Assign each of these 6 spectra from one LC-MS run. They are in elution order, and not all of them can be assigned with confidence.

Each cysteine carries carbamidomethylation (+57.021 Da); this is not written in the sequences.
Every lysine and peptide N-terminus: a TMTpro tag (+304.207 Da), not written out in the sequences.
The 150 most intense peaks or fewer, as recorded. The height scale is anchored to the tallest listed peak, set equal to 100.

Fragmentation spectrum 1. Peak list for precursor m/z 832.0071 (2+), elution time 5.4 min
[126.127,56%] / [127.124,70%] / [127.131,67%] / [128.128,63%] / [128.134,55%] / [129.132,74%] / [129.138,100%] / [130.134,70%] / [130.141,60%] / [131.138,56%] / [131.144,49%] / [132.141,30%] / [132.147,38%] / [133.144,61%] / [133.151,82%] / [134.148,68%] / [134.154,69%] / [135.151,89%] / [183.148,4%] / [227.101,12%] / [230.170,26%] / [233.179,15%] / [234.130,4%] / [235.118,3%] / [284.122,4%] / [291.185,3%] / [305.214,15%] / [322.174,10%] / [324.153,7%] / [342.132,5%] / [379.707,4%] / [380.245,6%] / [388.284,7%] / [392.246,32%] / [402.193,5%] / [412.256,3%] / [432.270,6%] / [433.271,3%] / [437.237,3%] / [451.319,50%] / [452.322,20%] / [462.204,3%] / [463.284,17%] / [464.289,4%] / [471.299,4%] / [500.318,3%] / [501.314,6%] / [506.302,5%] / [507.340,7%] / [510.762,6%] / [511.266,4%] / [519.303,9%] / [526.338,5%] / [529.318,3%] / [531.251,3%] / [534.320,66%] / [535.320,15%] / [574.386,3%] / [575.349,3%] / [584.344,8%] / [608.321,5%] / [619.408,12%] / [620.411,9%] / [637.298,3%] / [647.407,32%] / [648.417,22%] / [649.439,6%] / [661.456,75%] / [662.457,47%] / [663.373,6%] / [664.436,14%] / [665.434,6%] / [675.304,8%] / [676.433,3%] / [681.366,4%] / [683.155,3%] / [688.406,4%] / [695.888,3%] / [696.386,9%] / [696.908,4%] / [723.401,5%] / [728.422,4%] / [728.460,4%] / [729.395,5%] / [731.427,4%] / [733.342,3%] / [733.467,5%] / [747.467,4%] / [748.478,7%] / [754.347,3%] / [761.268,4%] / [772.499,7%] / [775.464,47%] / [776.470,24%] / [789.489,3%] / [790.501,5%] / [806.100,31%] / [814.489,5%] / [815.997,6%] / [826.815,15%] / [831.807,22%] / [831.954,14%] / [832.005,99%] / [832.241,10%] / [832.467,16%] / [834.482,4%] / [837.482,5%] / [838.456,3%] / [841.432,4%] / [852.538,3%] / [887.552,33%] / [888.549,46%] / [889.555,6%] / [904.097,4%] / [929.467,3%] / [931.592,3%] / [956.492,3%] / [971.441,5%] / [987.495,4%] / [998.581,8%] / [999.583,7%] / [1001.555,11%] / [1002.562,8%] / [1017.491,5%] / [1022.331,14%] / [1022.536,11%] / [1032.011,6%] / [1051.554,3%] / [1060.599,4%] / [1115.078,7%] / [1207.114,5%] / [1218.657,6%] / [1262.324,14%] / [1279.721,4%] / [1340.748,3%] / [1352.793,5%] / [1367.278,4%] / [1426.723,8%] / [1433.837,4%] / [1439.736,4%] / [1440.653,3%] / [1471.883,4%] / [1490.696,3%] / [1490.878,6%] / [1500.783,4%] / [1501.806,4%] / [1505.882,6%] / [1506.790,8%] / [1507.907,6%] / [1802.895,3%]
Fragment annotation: {"451.319": "y_1+ +K", "661.456": "y_3+ +PI", "790.501": "y_4+ +E", "887.552": "y_5+ +P", "392.246": "b_1+ +S", "463.284": "b_2+ +A", "534.320": "b_3+ +A", "647.407": "b_4+ +L", "775.464": "b_5+ +Q", "1001.555": "b_7+ +PE", "998.581": "y_6-NH3+", "619.408": "a_4+", "747.467": "a_5+", "324.153": "int. PEP", "437.237": "int. PEPI", "305.214": "cleaved tag", "126.127": "reporter ion", "127.124": "reporter ion", "127.131": "reporter ion", "128.128": "reporter ion", "128.134": "reporter ion", "129.132": "reporter ion", "129.138": "reporter ion", "130.134": "reporter ion", "130.141": "reporter ion", "131.138": "reporter ion", "131.144": "reporter ion", "132.141": "reporter ion", "132.147": "reporter ion", "133.144": "reporter ion", "133.151": "reporter ion", "134.148": "reporter ion", "134.154": "reporter ion", "135.151": "reporter ion", "452.322": "y_1+ isotope", "464.289": "b_2+ isotope", "535.320": "b_3+ isotope", "620.411": "a_4+ isotope", "648.417": "b_4+ isotope", "662.457": "y_3+ isotope", "776.470": "b_5+ isotope", "888.549": "y_5+ isotope", "889.555": "y_5+ 2nd isotope", "999.583": "y_6-NH3+ isotope", "1002.562": "b_7+ isotope"}
Best match: SAALQPEPIK via the M+1 peak, probability 99%
Matched intensity: 71%; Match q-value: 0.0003; Protein: Sortilin-related receptor (SORL1, Q92673)

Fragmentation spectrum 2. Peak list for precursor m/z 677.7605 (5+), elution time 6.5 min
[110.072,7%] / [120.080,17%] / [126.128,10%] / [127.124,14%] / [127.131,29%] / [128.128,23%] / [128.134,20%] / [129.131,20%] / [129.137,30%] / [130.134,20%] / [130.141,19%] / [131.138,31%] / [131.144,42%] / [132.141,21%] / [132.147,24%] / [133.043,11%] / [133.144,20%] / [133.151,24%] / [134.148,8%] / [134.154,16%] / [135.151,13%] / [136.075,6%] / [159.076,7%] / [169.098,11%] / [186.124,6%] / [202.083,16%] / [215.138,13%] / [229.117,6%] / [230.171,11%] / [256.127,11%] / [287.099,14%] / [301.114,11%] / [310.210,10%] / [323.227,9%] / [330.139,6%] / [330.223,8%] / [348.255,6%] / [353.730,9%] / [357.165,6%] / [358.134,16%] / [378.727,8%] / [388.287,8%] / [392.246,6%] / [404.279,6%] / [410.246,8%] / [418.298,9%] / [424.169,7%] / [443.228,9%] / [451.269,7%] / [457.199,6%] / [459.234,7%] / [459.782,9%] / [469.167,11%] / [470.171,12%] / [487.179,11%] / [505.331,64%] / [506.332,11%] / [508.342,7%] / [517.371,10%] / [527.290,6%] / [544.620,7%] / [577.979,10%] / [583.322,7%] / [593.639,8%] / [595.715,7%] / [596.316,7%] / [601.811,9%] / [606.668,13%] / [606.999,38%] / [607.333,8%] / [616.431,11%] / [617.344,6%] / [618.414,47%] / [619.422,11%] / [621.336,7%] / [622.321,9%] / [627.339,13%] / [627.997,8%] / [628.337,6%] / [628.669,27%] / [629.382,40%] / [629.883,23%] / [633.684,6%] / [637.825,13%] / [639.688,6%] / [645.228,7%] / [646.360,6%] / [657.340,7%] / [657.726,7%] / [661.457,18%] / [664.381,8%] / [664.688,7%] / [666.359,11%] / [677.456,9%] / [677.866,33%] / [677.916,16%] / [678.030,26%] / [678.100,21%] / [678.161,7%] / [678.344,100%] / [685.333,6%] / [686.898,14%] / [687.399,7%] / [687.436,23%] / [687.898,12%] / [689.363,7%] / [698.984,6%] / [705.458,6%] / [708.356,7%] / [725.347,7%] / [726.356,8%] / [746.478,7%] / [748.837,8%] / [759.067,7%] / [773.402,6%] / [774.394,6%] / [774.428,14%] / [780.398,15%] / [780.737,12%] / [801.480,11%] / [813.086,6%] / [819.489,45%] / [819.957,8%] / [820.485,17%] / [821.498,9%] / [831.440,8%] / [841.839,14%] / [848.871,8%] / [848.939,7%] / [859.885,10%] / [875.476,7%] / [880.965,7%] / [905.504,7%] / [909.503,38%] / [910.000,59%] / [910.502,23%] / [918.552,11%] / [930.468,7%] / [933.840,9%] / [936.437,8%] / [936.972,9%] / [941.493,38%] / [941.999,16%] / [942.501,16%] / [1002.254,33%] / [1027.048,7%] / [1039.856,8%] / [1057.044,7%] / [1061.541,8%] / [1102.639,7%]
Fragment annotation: {"661.457": "y_3+ +PLK", "629.382": "y_8++", "686.898": "y_9++ +N(deam)", "941.493": "y_13++", "627.997": "y_13+++", "392.246": "b_1+ +S", "505.331": "b_2+ +L", "618.414": "b_3+ +L", "819.489": "b_5+ +SN", "918.552": "b_6+ +V", "909.503": "y_13-CH4SO++", "687.436": "b_4-H2O+", "801.480": "b_5-H2O+", "287.099": "int. GDN", "301.114": "int. DNA", "358.134": "int. GDNA", "110.072": "imm. H", "126.128": "reporter ion", "127.124": "reporter ion", "127.131": "reporter ion", "128.128": "reporter ion", "128.134": "reporter ion", "129.131": "reporter ion", "129.137": "reporter ion", "130.134": "reporter ion", "130.141": "reporter ion", "131.138": "reporter ion", "131.144": "reporter ion", "132.141": "reporter ion", "132.147": "reporter ion", "133.144": "reporter ion", "133.151": "reporter ion", "134.148": "reporter ion", "134.154": "reporter ion", "135.151": "reporter ion", "506.332": "b_2+ isotope", "619.422": "b_3+ isotope", "628.337": "y_13+++ isotope", "629.883": "y_8++ isotope", "687.399": "y_9++ isotope", "820.485": "b_5+ isotope", "910.000": "y_13-CH4SO++ isotope", "910.502": "y_13-CH4SO++ 2nd isotope", "941.999": "y_13++ isotope", "942.501": "y_13++ 2nd isotope"}
Best match: SLLSNVEGDNAVPM(ox)QHN(deam)NRPTQPLK, probability 55%; else SLLSNVEGDNAVPM(ox)QHNN(deam)RPTQPLK, probability 15%

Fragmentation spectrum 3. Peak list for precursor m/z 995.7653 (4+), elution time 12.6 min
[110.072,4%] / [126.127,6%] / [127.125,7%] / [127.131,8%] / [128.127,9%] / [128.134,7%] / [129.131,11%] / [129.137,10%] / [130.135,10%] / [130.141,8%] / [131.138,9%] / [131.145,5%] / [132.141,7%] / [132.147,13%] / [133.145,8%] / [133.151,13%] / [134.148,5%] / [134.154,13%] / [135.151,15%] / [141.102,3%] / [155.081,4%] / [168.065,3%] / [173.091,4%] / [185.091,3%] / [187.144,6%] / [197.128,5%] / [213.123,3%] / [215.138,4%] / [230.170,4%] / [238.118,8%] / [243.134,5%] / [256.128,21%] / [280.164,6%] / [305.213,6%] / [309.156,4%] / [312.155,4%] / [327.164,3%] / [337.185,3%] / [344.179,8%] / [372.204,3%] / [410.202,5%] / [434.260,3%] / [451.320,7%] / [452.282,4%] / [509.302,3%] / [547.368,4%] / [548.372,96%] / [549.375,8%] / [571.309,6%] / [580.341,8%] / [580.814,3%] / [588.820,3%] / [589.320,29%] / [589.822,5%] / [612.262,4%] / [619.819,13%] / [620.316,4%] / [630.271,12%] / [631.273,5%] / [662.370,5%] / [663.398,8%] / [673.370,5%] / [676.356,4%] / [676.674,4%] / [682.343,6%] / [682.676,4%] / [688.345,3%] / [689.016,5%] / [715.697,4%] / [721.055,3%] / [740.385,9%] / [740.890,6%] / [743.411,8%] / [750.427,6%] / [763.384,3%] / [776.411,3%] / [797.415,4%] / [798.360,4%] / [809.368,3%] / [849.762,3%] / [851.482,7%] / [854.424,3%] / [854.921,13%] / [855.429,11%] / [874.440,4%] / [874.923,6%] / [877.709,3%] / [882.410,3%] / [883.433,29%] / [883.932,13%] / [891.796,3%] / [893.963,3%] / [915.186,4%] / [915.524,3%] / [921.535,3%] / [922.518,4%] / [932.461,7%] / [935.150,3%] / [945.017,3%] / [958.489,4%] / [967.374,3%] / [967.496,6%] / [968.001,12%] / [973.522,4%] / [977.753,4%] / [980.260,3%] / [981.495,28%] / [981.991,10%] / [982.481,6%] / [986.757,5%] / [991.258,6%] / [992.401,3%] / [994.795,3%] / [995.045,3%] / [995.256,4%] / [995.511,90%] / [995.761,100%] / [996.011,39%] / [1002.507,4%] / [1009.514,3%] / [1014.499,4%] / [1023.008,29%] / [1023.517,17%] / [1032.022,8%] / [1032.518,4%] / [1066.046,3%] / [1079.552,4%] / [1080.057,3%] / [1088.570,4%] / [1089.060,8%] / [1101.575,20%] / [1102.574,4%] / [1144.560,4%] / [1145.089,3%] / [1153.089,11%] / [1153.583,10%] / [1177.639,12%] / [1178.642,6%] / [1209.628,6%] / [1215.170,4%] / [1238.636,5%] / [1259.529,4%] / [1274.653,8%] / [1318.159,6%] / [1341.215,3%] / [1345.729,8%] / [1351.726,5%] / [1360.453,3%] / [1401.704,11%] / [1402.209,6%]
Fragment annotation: {"451.320": "y_1+ +K", "548.372": "y_2+ +P", "663.398": "y_3+ +D", "750.427": "y_4+ +S", "851.482": "y_5+ +T", "922.518": "y_6+ +A", "1177.639": "y_9+ +PGT", "589.320": "y_9++", "1345.729": "y_11+ +PA", "673.370": "y_11++", "1079.552": "y_28+++", "452.282": "b_1+ +F", "509.302": "b_2+ +G", "580.341": "b_3+ +A", "743.411": "b_4+ +Y", "874.440": "b_5+ +M", "1002.507": "b_6+ +Q", "1101.575": "b_7+ +V", "1238.636": "b_8+ +H", "619.819": "b_8++", "1351.726": "b_9+ +I", "676.356": "b_9++", "740.385": "b_10++ +Q", "797.415": "b_11++ +N", "854.921": "b_12++ +D", "883.433": "b_13++ +G", "981.495": "b_15++ +PV", "1032.022": "b_16++ +T", "1088.570": "b_17++ +I", "1153.089": "b_18++ +E", "1209.628": "b_19++ +L", "1401.704": "b_23++", "580.814": "y_9-NH3++", "893.963": "y_15-NH3++", "874.923": "b_13-NH3++", "1023.008": "b_16-H2O++", "1144.560": "b_18-NH3++", "991.258": "parent-NH3++++", "995.511": "parent++++", "155.081": "int. GP", "173.091": "int. TA", "185.091": "int. SP", "187.144": "int. TI-CO", "197.128": "int. PV", "215.138": "int. TI", "238.118": "int. SPA-H2O", "243.134": "int. IE", "256.128": "int. SPA", "327.164": "int. APGT", "344.179": "int. TIE", "110.072": "imm. H", "305.213": "cleaved tag", "126.127": "reporter ion", "127.125": "reporter ion", "127.131": "reporter ion", "128.127": "reporter ion", "128.134": "reporter ion", "129.131": "reporter ion", "129.137": "reporter ion", "130.135": "reporter ion", "130.141": "reporter ion", "131.138": "reporter ion", "131.145": "reporter ion", "132.141": "reporter ion", "132.147": "reporter ion", "133.145": "reporter ion", "133.151": "reporter ion", "134.148": "reporter ion", "134.154": "reporter ion", "135.151": "reporter ion", "549.375": "y_2+ isotope", "589.822": "y_9++ isotope", "620.316": "b_8++ isotope", "740.890": "b_10++ isotope", "855.429": "b_12++ isotope", "883.932": "b_13++ isotope", "981.991": "b_15++ isotope", "995.761": "parent++++ isotope", "996.011": "parent++++ 2nd isotope", "1023.517": "b_16-H2O++ isotope", "1032.518": "b_16++ isotope", "1102.574": "b_7+ isotope", "1153.583": "b_18++ isotope", "1178.642": "y_9+ isotope", "1402.209": "b_23++ isotope"}
Best match: FGAYMQVHIQNDGPVTIELESPAPGTATSDPK via the M+1 peak, probability 99%
Matched intensity: 79%; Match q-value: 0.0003; Protein: D-aminoacyl-tRNA deacylase 1 (DTD1, Q8TEA8)

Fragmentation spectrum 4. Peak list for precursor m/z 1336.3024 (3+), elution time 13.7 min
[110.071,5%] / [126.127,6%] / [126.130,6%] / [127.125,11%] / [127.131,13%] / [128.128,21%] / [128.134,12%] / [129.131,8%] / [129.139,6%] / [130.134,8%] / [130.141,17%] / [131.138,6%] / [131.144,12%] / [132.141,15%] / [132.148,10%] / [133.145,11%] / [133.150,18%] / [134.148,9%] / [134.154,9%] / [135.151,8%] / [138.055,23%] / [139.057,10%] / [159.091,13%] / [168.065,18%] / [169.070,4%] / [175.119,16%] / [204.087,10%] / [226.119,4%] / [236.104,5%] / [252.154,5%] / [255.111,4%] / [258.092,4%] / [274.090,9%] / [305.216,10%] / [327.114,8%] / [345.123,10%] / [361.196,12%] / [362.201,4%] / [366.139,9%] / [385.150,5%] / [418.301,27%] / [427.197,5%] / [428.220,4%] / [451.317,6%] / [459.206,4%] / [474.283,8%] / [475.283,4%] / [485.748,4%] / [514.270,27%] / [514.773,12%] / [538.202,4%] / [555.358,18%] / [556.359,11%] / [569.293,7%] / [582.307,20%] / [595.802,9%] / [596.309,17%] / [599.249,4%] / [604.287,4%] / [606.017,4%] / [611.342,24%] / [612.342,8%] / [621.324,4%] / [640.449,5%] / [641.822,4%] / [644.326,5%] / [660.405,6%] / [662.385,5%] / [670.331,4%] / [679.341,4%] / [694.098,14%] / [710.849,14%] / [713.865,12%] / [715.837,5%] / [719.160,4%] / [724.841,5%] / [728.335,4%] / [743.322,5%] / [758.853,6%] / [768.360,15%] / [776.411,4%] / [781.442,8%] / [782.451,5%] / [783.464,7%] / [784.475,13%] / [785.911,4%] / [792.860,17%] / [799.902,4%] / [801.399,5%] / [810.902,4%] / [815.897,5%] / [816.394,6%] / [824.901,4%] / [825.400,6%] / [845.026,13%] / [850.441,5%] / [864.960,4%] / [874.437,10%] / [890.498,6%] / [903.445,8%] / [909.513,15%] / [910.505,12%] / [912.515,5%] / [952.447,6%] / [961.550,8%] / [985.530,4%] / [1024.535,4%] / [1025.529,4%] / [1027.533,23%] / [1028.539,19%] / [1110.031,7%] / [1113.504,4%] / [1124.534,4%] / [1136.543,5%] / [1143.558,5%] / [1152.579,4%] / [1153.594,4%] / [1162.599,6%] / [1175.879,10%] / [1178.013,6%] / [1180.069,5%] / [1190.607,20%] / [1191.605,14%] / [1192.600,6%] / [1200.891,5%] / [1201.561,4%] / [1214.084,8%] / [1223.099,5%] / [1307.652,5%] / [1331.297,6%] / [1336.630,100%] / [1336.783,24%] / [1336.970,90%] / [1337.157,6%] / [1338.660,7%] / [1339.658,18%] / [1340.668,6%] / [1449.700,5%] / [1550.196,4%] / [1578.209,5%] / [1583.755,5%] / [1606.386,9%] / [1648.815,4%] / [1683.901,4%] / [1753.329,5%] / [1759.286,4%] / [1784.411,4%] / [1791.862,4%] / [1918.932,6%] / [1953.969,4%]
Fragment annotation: {"175.119": "y_1+ +R", "361.196": "y_2+ +W", "474.283": "y_3+ +L", "611.342": "y_4+ +H", "781.442": "y_6+ +AV", "909.513": "y_7+ +Q", "1024.535": "y_8+ +D", "1152.579": "y_9+ +Q", "1338.660": "y_11+ +GE", "1180.069": "y_19++", "418.301": "b_1+ +L", "555.358": "b_2+ +H", "783.464": "b_4+ +LD", "912.515": "b_5+ +E", "1027.533": "b_6+ +D", "514.270": "b_6++", "1190.607": "b_7+ +Y", "595.802": "b_7++", "644.326": "b_8++ +P", "758.853": "b_10-H2O++", "640.449": "a_3+", "1162.599": "a_7+", "327.114": "int. PCS-H2O", "345.123": "int. PCS", "110.071": "imm. H", "159.091": "imm. W", "305.216": "cleaved tag", "126.127": "reporter ion", "126.130": "reporter ion", "127.125": "reporter ion", "127.131": "reporter ion", "128.128": "reporter ion", "128.134": "reporter ion", "129.131": "reporter ion", "129.139": "reporter ion", "130.134": "reporter ion", "130.141": "reporter ion", "131.138": "reporter ion", "131.144": "reporter ion", "132.141": "reporter ion", "132.148": "reporter ion", "133.145": "reporter ion", "133.150": "reporter ion", "134.148": "reporter ion", "134.154": "reporter ion", "135.151": "reporter ion", "362.201": "y_2+ isotope", "475.283": "y_3+ isotope", "514.773": "b_6++ isotope", "556.359": "b_2+ isotope", "596.309": "b_7++ isotope", "612.342": "y_4+ isotope", "782.451": "y_6+ isotope", "1025.529": "y_8+ isotope", "1028.539": "b_6+ isotope", "1191.605": "b_7+ isotope", "1192.600": "b_7+ 2nd isotope", "1339.658": "y_11+ isotope", "1340.668": "y_11+ 2nd isotope"}
Best match: LHLDEDYPCSLVGNWNTWYGEQDQAVHLWR via the M+1 peak, probability 95%
Matched intensity: 45%; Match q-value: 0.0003; Protein: Protein NipSnap homolog 1 (NIPSNAP1, Q9BPW8)

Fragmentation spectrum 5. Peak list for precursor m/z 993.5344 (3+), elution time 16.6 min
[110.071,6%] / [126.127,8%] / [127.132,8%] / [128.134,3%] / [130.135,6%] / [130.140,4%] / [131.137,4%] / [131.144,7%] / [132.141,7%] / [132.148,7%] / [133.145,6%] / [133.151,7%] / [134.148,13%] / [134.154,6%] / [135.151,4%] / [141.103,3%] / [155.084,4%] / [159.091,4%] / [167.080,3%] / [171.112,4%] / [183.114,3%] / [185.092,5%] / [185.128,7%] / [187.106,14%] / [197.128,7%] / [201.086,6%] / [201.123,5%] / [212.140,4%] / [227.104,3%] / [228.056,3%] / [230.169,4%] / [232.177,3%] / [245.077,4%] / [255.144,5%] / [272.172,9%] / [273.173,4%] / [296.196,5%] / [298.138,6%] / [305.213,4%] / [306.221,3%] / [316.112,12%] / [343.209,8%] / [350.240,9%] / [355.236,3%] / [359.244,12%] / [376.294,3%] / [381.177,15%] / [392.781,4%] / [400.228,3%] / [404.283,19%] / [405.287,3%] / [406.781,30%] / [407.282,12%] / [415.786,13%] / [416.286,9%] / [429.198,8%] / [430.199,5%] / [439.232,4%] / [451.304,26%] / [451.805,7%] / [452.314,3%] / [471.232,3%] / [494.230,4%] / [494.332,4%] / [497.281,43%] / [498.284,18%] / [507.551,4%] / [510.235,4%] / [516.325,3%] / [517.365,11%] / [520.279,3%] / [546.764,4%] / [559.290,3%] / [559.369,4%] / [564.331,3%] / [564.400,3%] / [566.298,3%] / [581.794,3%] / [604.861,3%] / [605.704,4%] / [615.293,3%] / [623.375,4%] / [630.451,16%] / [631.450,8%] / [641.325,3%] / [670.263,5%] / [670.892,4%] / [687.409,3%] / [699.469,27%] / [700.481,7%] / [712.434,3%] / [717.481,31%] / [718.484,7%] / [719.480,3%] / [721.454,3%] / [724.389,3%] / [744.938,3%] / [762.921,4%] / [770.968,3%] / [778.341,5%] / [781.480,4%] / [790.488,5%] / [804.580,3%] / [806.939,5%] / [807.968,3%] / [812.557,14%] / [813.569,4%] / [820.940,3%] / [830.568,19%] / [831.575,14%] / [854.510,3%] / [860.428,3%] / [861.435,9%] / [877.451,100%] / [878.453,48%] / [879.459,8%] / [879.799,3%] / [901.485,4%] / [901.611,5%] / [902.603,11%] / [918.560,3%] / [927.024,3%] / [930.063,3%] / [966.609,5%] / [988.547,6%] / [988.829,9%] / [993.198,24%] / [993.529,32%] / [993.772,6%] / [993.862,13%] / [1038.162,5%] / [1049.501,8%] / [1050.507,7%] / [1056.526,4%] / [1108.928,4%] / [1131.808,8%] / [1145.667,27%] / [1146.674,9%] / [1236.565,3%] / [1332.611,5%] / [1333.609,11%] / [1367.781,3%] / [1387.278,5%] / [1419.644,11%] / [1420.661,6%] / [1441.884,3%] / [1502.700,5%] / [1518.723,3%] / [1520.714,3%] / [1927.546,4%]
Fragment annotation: {"272.172": "y_2+ +PR", "343.209": "y_3+ +A", "400.228": "y_4+ +G", "497.281": "y_5+ +P", "877.451": "y_9+", "439.232": "y_9++", "1049.501": "y_11+ +GD", "1332.611": "y_14+ +PAD", "1419.644": "y_15+ +S", "1518.723": "y_16+ +V", "404.283": "b_1+ +V", "517.365": "b_2+ +L", "630.451": "b_3+ +L", "717.481": "b_4+ +S", "830.568": "b_5+ +L", "901.611": "b_6+ +A", "1145.667": "b_8+ +ED", "255.144": "y_2-NH3+", "860.428": "y_9-NH3+", "699.469": "b_4-H2O+", "812.557": "b_5-H2O+", "376.294": "a_1+", "167.080": "int. SP-H2O", "183.114": "int. LS-H2O", "185.092": "int. SP", "185.128": "int. LA", "187.106": "int. VS", "201.086": "int. AE", "201.123": "int. LS", "227.104": "int. PE", "245.077": "int. ED", "316.112": "int. AED", "381.177": "int. PGPE", "429.198": "int. LAED", "305.213": "cleaved tag", "126.127": "reporter ion", "127.132": "reporter ion", "128.134": "reporter ion", "130.135": "reporter ion", "130.140": "reporter ion", "131.137": "reporter ion", "131.144": "reporter ion", "132.141": "reporter ion", "132.148": "reporter ion", "133.145": "reporter ion", "133.151": "reporter ion", "134.148": "reporter ion", "134.154": "reporter ion", "135.151": "reporter ion", "405.287": "b_1+ isotope", "430.199": "int. LAED isotope", "498.284": "y_5+ isotope", "631.450": "b_3+ isotope", "718.484": "b_4+ isotope", "831.575": "b_5+ isotope", "861.435": "y_9-NH3+ isotope", "878.453": "y_9+ isotope", "879.459": "y_9+ 2nd isotope", "1050.507": "y_11+ isotope", "1146.674": "b_8+ isotope", "1333.609": "y_14+ isotope"}
Best match: VLLSLAEDVLTVSPADGDPGPEPGAPR via the M+2 peak, probability 99%
Matched intensity: 59%; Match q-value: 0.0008; Protein: Alpha-1-syntrophin (SNTA1, Q13424)

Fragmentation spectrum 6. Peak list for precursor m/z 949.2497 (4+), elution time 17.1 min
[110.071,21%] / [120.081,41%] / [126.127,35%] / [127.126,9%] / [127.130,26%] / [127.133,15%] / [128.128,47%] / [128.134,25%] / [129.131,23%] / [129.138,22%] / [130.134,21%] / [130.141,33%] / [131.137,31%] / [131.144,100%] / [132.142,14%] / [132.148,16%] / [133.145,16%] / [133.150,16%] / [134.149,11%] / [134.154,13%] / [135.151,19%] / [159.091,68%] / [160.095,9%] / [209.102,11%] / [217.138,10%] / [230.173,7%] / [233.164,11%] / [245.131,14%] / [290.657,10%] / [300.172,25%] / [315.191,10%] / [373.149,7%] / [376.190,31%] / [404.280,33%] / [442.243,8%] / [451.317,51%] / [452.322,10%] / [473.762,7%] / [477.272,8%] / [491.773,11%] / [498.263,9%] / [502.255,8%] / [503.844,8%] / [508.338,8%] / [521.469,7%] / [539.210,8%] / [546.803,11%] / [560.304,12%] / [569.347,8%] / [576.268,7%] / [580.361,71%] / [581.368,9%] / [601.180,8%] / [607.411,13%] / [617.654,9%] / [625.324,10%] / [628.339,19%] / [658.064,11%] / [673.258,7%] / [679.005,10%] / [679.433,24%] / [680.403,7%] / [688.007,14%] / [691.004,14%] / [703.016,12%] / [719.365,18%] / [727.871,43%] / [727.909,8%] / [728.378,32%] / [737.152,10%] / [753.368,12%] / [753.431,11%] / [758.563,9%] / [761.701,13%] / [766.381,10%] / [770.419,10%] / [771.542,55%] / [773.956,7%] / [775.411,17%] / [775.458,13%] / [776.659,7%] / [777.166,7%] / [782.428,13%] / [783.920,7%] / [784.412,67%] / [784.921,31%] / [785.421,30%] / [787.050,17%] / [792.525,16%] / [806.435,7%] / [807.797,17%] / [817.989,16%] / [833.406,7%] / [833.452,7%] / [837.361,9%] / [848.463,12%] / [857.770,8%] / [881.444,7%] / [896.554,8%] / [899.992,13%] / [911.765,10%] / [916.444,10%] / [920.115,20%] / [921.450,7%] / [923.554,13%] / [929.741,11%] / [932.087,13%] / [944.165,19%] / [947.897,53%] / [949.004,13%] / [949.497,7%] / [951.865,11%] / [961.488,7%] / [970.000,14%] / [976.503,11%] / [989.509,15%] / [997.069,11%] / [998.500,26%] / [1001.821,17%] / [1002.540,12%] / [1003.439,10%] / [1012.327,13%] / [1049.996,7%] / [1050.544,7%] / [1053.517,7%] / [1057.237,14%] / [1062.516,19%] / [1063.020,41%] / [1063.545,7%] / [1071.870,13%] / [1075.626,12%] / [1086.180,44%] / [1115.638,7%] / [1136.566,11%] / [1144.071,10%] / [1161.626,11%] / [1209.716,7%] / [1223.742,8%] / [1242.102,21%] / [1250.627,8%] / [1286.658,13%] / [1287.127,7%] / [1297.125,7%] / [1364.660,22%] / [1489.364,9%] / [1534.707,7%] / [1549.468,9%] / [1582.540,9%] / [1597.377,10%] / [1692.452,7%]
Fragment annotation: {"451.317": "y_1+ +K", "580.361": "y_2+ +E", "679.433": "y_3+ +V", "792.525": "y_4+ +L", "923.554": "y_5+ +M", "404.280": "b_1+ +V", "1115.638": "b_8+", "727.871": "b_11++ +HSD", "784.412": "b_12++ +L", "1062.516": "b_18++", "970.000": "y_14-NH3++", "998.500": "y_15-NH3++", "775.411": "b_12-H2O++", "881.444": "b_14-H2O++", "1053.517": "b_18-H2O++", "373.149": "int. DAW", "110.071": "imm. H", "120.081": "imm. F", "159.091": "imm. W", "126.127": "reporter ion", "127.126": "reporter ion", "127.130": "reporter ion", "127.133": "reporter ion", "128.128": "reporter ion", "128.134": "reporter ion", "129.131": "reporter ion", "129.138": "reporter ion", "130.134": "reporter ion", "130.141": "reporter ion", "131.137": "reporter ion", "131.144": "reporter ion", "132.142": "reporter ion", "132.148": "reporter ion", "133.145": "reporter ion", "133.150": "reporter ion", "134.149": "reporter ion", "134.154": "reporter ion", "135.151": "reporter ion", "160.095": "imm. W isotope", "452.322": "y_1+ isotope", "581.368": "y_2+ isotope", "728.378": "b_11++ isotope", "784.921": "b_12++ isotope", "785.421": "b_12++ 2nd isotope", "1063.020": "b_18++ isotope"}
Best match: VPVSEGLEHSDLPDGTGEFLDAWLMLVEK via the M+2 peak, probability 90%
Matched intensity: 49%; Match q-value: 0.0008; Protein: E3 ubiquitin-protein ligase HUWE1 (HUWE1, Q7Z6Z7)

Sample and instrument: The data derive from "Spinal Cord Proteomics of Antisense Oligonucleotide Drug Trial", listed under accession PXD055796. The specimen is from Homo sapiens. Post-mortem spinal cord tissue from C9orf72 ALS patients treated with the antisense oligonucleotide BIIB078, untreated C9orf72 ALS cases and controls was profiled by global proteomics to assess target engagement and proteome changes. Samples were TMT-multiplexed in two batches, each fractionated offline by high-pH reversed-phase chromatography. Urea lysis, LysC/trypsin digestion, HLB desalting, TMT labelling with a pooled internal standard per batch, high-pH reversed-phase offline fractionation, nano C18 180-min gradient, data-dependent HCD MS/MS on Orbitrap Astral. Sample details: run type: fraction series; material: spinal cord tissue; extract: high-pH reversed-phase peptide fraction; fraction: 87. Digestion protease: trypsin. Spectra were acquired by HCD fragmentation; the instrument was Orbitrap Astral.